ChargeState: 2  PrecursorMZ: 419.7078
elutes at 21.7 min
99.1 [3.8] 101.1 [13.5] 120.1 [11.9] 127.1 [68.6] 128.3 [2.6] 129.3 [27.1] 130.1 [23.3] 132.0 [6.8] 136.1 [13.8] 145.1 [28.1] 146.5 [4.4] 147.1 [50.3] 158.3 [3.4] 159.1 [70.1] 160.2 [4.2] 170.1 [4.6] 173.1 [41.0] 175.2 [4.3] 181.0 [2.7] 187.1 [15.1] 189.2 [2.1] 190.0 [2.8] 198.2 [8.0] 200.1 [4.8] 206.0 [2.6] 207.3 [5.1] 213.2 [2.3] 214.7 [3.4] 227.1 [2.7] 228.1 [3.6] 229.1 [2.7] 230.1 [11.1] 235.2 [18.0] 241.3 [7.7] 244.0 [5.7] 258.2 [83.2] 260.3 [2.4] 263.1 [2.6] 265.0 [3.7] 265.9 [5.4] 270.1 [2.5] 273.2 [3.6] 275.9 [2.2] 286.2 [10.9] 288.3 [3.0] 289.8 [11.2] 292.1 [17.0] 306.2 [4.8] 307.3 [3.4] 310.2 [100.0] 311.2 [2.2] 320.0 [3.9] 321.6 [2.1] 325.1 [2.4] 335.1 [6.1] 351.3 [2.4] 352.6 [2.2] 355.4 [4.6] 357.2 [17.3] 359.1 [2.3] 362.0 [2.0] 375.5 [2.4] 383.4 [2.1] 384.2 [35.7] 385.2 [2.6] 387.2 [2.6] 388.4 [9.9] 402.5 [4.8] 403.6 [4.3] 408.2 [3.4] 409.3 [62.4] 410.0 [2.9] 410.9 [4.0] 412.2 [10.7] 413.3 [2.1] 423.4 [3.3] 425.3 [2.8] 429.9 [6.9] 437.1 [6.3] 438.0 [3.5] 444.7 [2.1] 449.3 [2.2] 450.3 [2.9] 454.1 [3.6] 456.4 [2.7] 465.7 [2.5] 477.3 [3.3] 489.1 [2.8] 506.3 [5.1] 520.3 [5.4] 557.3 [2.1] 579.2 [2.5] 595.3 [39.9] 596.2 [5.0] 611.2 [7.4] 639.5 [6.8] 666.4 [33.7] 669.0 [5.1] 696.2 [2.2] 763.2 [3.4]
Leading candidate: GDAWVYK, 99%
Modified residues: none | Mass error: -1.3 ppm | Cleavages seen: 5 of 6 | Precursor neutral mass: 837.401 Da | Residues the ladder does not order: G1-D2
Assigned peaks: imm. Y at 136.1; a2 at 145.1; y1 at 147.1; imm. W at 159.1; b2 at 173.1; b3 at 244.0; y2-H2O at 292.1; y2 at 310.2; y3 at 409.3; b4-H2O at 412.2; b4-H2O iso1 at 413.3; y4 at 595.3; y4 iso1 at 596.2; y5 at 666.4

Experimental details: Species listed for the study: Homo sapiens and Human coronavirus OC43. Sample conditions: strain: HEK293; material: cells. The protease here was trypsin. For these measurements the instrument was Orbitrap Fusion Lumos and fragmentation was done by HCD. Fragment masses are of low resolution, good to about 0.5 m/z.